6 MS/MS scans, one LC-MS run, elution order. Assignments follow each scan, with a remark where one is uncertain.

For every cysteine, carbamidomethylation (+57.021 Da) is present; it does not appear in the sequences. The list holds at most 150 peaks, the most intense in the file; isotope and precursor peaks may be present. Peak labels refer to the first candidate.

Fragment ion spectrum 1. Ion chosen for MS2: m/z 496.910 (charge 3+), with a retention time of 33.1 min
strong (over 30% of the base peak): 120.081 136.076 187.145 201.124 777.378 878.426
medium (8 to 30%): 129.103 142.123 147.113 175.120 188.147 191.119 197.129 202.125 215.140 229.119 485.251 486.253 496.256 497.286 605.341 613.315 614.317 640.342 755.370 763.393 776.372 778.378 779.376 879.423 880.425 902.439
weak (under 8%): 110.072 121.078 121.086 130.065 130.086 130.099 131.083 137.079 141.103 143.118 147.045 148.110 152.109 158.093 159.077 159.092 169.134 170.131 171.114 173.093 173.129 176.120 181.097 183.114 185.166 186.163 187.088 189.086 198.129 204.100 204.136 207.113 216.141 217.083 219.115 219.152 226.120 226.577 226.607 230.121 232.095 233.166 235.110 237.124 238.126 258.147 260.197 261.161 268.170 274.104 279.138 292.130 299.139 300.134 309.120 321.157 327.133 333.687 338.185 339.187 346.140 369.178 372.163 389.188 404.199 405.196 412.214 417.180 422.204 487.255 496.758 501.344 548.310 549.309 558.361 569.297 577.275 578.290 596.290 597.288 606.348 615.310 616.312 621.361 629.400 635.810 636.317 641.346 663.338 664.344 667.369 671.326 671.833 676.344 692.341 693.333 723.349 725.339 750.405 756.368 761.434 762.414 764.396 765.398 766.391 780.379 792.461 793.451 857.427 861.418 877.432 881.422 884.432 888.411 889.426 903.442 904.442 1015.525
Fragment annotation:
m/z 175.12: y1+ +R
m/z 152.11: y2++ +K
m/z 640.34: y5+ +SSY
m/z 755.37: y6+ +D
m/z 902.44: y7+ +F
m/z 1015.53: y8+ +L
m/z 635.81: y11++ +D[Dehydrated]GT
m/z 671.33: y12++ +A
m/z 219.12: b2+ +FA
m/z 158.09: y1-NH3+
m/z 884.43: y7-H2O+
m/z 578.29: y10-H2O++
m/z 191.12: a2+
m/z 327.13: internal AD[Dehydrated]GT
m/z 369.18: internal D[Dehydrated]GTL
m/z 120.08: F immonium
m/z 136.08: Y immonium
m/z 121.09: F immonium M+1
m/z 137.08: Y immonium M+1
m/z 636.32: y11++ M+1
m/z 641.35: y5+ M+1
m/z 671.83: y12++ M+1
m/z 756.37: y6+ M+1
m/z 903.44: y7+ M+1
m/z 904.44: y7+ M+2
Rank 1: FAD[Dehydrated]GTLFDSSYKR, probability 55%; or FADGT[Dehydrated]LFDSSYKR, probability 20%
These differ only in where the modification sits.

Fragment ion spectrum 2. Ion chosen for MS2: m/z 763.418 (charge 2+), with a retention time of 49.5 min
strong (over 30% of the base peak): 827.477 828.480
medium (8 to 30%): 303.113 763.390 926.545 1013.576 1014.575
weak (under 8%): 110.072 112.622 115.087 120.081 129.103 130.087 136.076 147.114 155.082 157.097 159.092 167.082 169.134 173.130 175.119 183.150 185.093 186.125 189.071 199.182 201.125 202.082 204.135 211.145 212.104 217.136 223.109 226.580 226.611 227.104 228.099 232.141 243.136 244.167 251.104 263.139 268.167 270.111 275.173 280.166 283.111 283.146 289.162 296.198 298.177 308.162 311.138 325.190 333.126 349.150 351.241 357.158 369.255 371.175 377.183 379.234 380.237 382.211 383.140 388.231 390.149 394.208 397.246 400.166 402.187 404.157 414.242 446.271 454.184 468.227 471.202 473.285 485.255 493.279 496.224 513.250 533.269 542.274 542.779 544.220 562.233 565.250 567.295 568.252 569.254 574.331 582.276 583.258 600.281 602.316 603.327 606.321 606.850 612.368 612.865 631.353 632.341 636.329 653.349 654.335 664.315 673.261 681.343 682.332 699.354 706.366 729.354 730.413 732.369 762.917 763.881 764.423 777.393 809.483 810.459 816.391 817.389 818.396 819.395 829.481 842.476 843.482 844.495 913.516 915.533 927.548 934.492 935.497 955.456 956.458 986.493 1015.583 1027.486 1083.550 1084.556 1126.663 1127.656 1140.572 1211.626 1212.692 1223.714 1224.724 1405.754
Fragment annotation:
m/z 175.12: y1+ +R
m/z 232.14: y2+ +G
m/z 446.27: y4+ +TL
m/z 574.33: y6+ +GA
m/z 631.35: y7+ +G
m/z 827.48: y9+ +PV
m/z 414.24: y9++
m/z 926.55: y10+ +V
m/z 1013.58: y11+ +S
m/z 1126.66: y12+ +L
m/z 1223.71: y13+ +P
m/z 189.07: b2+ +MG
m/z 303.11: b3+ +N
m/z 400.17: b4+ +P
m/z 513.25: b5+ +L
m/z 600.28: b6+ +S
m/z 699.35: b7+ +V
m/z 383.14: b4-NH3+
m/z 496.22: b5-NH3+
m/z 582.28: b6-H2O+
m/z 583.26: b6-NH3+
m/z 681.34: b7-H2O+
m/z 682.33: b7-NH3+
m/z 934.49: b10-H2O+
m/z 485.26: a5+
m/z 129.10: internal VG-CO
m/z 157.10: internal VG
m/z 173.13: internal LS-CO
m/z 183.15: internal PL-CO
m/z 201.13: internal LS
m/z 211.15: internal PL
m/z 212.10: internal NP
m/z 280.17: internal PLS-H2O
m/z 296.20: internal VPV
m/z 298.18: internal PLS
m/z 325.19: internal NPL
m/z 382.21: internal GNPL
m/z 397.25: internal PLSV
m/z 828.48: y9+ M+1
m/z 829.48: y9+ M+2
m/z 927.55: y10+ M+1
m/z 935.50: b10-H2O+ M+1
m/z 1014.58: y11+ M+1
m/z 1015.58: y11+ M+2
m/z 1224.72: y13+ M+1
Rank 1: MGNPLSVPVGGATLGR, probability 99%
Elemental formula: C65H112N20O20S
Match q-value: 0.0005
Source protein: ATP synthase subunit beta, chloroplastic (atpB, P19366)
Termini: one end was not made by the enzyme
Residues whose order the peaks leave open: M1-G2, P8-V9, G11-A12, T13-L14

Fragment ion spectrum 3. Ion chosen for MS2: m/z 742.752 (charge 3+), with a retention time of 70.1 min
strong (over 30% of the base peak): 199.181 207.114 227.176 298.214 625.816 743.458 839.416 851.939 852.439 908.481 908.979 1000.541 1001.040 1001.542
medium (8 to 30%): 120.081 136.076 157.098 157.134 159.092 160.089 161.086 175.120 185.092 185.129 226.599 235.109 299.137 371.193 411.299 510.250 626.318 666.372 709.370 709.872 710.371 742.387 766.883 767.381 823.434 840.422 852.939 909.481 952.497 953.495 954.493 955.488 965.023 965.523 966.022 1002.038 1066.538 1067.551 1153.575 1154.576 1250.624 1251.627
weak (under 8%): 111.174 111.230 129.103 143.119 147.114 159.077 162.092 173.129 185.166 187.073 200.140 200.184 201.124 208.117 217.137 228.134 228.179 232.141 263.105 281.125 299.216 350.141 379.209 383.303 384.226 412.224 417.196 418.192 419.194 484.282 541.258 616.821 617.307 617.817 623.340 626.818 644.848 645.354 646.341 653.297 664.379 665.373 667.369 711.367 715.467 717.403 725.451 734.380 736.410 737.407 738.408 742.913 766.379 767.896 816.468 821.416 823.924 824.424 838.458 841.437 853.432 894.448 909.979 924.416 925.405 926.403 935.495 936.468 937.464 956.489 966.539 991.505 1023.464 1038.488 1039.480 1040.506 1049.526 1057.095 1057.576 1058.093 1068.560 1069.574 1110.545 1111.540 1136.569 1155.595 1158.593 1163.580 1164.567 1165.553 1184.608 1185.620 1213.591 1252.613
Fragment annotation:
m/z 175.12: y1+ +R
m/z 715.47: y6+
m/z 644.85: y11++
m/z 709.37: y12++ +E
m/z 766.88: y13++ +D
m/z 823.43: y14++ +L
m/z 851.94: y15++ +G
m/z 908.48: y16++ +L
m/z 965.02: y17++ +I
m/z 1000.54: y18++ +A
m/z 227.18: b2+ +II
m/z 298.21: b3+ +A
m/z 411.30: b4+ +I
m/z 199.18: a2+
m/z 383.30: a4+
m/z 200.18: a2+ M+1
m/z 228.18: b2+ M+1
m/z 299.22: b3+ M+1
m/z 645.35: y11++ M+1
m/z 709.87: y12++ M+1
m/z 767.38: y13++ M+1
m/z 852.44: y15++ M+1
m/z 852.94: y15++ M+2
m/z 853.43: y15++ M+3
m/z 908.98: y16++ M+1
m/z 909.48: y16++ M+2
m/z 909.98: y16++ M+3
m/z 965.52: y17++ M+1
m/z 966.02: y17++ M+2
m/z 1001.04: y18++ M+1
m/z 1001.54: y18++ M+2
m/z 1002.04: y18++ M+3
Rank 1: IIAILGLDELSEEDRLTVAR, probability 99%
Elemental formula: C97H168N26O33
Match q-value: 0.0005
Source protein: ATP synthase subunit beta, chloroplastic (atpB, P19366)
Termini: one end was not made by the enzyme
Residues whose order the peaks leave open: L10-D14, R15-A19

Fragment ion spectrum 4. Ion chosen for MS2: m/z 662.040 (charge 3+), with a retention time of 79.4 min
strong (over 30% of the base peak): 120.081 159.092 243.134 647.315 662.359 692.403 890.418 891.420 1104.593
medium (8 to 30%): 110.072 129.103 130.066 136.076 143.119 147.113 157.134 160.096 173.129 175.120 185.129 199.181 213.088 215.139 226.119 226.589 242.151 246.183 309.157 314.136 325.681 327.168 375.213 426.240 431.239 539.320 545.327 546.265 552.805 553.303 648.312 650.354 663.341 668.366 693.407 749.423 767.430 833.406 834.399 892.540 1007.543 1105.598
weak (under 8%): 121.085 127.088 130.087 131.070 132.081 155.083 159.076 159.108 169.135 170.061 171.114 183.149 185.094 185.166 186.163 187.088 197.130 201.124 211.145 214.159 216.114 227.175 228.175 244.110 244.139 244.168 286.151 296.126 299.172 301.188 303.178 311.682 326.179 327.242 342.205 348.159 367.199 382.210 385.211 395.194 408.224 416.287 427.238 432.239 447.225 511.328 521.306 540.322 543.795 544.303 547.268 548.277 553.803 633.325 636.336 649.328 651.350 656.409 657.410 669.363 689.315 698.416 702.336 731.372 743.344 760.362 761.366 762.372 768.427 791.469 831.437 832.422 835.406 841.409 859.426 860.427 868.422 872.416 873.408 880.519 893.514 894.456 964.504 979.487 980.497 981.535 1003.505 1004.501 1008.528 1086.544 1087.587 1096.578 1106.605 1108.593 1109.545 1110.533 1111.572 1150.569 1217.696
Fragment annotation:
m/z 147.11: y1+ +K
m/z 246.18: y2+ +V
m/z 173.13: y3++ +V
m/z 416.29: y4+ +A
m/z 545.33: y5+ +E
m/z 692.40: y6+ +F
m/z 791.47: y7+ +V
m/z 1007.54: y9+ +DT
m/z 1104.59: y10+ +P
m/z 552.81: y10++
m/z 1217.70: y11+ +L
m/z 243.13: b2+ +IE
m/z 342.21: b3+ +V
m/z 668.37: b6+ +PQT
m/z 767.43: b7+ +V
m/z 880.52: b8+ +L
m/z 129.10: y1-H2O+
m/z 130.09: y1-NH3+
m/z 327.24: y3-H2O+
m/z 1087.59: y10-NH3+
m/z 543.80: y10-H2O++
m/z 650.35: b6-H2O+
m/z 651.35: b6-NH3+
m/z 749.42: b7-H2O+
m/z 215.14: a2+
m/z 296.13: internal PDT-H2O
m/z 309.16: internal PQT-H2O
m/z 314.14: internal PDT
m/z 327.17: internal PQT
m/z 348.16: internal FEA
m/z 447.23: internal VFEA
m/z 539.32: internal PQTVL
m/z 689.32: internal PDTVFE
m/z 120.08: F immonium
m/z 121.09: F immonium M+1
m/z 244.14: b2+ M+1
m/z 540.32: internal PQTVL M+1
m/z 553.30: y10++ M+1
m/z 553.80: y10++ M+2
m/z 669.36: b6+ M+1
m/z 693.41: y6+ M+1
m/z 768.43: b7+ M+1
m/z 1105.60: y10+ M+1
m/z 1106.61: y10+ M+2
Rank 1: IEVPQTVLPDTVFEAVVK, probability 99%
Elemental formula: C92H150N20O28
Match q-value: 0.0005
Source protein: Cytochrome f (petA, P56771)
Termini: one end was not made by the enzyme
Residues whose order the peaks leave open: I1-E2, P4-T6, D10-T11

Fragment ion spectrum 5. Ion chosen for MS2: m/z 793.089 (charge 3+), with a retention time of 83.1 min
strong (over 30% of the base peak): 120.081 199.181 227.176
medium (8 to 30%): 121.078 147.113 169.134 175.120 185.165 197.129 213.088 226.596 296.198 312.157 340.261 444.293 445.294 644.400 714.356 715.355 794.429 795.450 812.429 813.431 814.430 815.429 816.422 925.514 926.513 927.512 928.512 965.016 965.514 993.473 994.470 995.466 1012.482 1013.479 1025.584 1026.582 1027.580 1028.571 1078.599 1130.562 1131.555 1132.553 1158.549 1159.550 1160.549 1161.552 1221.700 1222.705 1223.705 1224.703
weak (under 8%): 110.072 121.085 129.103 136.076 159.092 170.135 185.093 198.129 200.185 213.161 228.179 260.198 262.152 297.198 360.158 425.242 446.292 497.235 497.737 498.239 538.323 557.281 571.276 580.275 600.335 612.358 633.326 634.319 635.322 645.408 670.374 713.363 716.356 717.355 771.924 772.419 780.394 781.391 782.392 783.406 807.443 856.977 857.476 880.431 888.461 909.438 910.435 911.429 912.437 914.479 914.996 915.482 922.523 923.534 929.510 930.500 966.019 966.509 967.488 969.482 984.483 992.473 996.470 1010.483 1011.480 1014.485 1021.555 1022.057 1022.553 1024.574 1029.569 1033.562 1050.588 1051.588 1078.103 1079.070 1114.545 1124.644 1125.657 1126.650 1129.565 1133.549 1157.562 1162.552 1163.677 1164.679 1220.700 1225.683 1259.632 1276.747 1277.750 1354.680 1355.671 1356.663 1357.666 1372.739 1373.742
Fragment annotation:
m/z 175.12: y1+ +R
m/z 444.29: y4+ +GIV
m/z 713.36: y7+ +D[Dehydrated]GD
m/z 812.43: y8+ +V
m/z 925.51: y9+ +L
m/z 1024.57: y10+ +V
m/z 1220.70: y12+ +PV
m/z 633.33: b5+
m/z 780.39: b6+ +F
m/z 909.44: b7+ +E
m/z 1010.48: b8+ +T
m/z 1157.56: b9+ +F
m/z 783.41: b13++
m/z 967.49: b17++
m/z 992.47: b8-H2O+
m/z 993.47: b8-NH3+
m/z 497.24: b8-NH3++
m/z 120.08: F immonium
m/z 121.09: F immonium M+1
m/z 497.74: b8-NH3++ M+1
m/z 498.24: b8-NH3++ M+2
m/z 994.47: b8-NH3+ M+1
m/z 995.47: b8-NH3+ M+2
m/z 996.47: b8-NH3+ M+3
Rank 1: RMPTFFETFPVVLVD[Dehydrated]GDGIVR, probability 35%; or RMPTFFETFPVVLVDGD[Dehydrated]GIVR, probability 35%
These differ only in where the modification sits.

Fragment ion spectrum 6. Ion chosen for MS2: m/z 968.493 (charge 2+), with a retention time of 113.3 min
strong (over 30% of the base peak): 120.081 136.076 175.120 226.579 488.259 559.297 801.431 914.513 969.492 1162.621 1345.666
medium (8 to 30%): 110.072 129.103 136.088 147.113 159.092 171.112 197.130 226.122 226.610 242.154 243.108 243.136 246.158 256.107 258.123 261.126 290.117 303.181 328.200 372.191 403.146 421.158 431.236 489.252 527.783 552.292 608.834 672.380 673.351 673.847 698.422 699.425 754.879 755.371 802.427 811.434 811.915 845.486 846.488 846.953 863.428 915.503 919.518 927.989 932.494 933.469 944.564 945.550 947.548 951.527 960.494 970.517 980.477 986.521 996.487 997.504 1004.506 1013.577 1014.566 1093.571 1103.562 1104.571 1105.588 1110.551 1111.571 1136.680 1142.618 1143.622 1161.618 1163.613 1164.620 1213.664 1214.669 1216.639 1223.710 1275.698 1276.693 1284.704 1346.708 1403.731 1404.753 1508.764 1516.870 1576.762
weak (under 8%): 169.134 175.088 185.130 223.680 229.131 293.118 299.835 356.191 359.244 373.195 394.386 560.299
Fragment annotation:
m/z 175.12: y1+ +R
m/z 246.16: y2+ +A
m/z 431.24: y4+ +NA
m/z 488.26: y5+ +G
m/z 559.30: y6+ +A
m/z 672.38: y7+ +L
m/z 801.43: y8+ +E
m/z 914.51: y9+ +L
m/z 1013.58: y10+ +V
m/z 1142.62: y11+ +E
m/z 1213.66: y12+ +A
m/z 1284.70: y13+ +A
m/z 229.13: y2-NH3+
m/z 243.11: internal AGN
m/z 136.08: Y immonium
m/z 560.30: y6+ M+1
m/z 802.43: y8+ M+1
m/z 1143.62: y11+ M+1
m/z 1214.67: y12+ M+1
Rank 1: VM[Oxidation]EYLAAEVLELAGNAAR, probability 99%
Elemental formula: C84H138N22O28S
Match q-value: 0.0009
Source protein: Histone H2A (Q8GUH3)
Termini: one end was not made by the enzyme
Residues whose order the peaks leave open: V1-L5, N15-A16

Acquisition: The sample comes from Arabidopsis thaliana. The sample: strain: Col-0; genotype: wild type; treatment: 15N metabolic labelling. Digestion was done with trypsin. Fragment spectra were generated by HCD and measured on Orbitrap Exploris 240.